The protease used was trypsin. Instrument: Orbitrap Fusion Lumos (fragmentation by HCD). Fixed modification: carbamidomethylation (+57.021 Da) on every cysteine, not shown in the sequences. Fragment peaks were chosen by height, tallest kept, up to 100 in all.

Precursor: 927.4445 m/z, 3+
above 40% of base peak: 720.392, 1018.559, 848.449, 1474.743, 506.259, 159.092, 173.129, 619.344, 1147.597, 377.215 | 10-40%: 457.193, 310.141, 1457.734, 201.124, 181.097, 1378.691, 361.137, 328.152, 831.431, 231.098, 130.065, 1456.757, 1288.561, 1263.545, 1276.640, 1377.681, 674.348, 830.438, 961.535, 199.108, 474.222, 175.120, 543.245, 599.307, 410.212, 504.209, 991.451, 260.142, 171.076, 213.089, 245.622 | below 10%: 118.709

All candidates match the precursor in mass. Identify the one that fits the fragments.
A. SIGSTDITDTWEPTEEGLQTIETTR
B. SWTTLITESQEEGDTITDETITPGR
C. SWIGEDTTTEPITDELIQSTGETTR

Pick A, SIGSTDITDTWEPTEEGLQTIETTR.

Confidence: 99%
Peak annotations: {"y1": 175.120, "y3": 377.215, "y4": 506.259, "y5": 619.344, "y6": 720.392, "y7": 848.449, "y8": 961.535, "y9": 1018.559, "y10": 1147.597, "y11": 1276.640, "y12": 1377.681, "y13": 1474.743, "b2": 201.124, "b10": 991.451, "y7-18": 830.438, "y7-17": 831.431, "b6-18": 543.245, "b12-18": 1288.561, "a2": 173.129, "internal PT-18": 181.097, "internal PT": 199.108, "internal TE-18": 213.089, "internal TE": 231.098, "internal EPT-18": 310.141, "internal EPT": 328.152, "internal GSTD": 361.137, "internal EPTE": 457.193, "internal TDTW": 504.209, "imm W": 159.092, "y12 13C": 1378.691}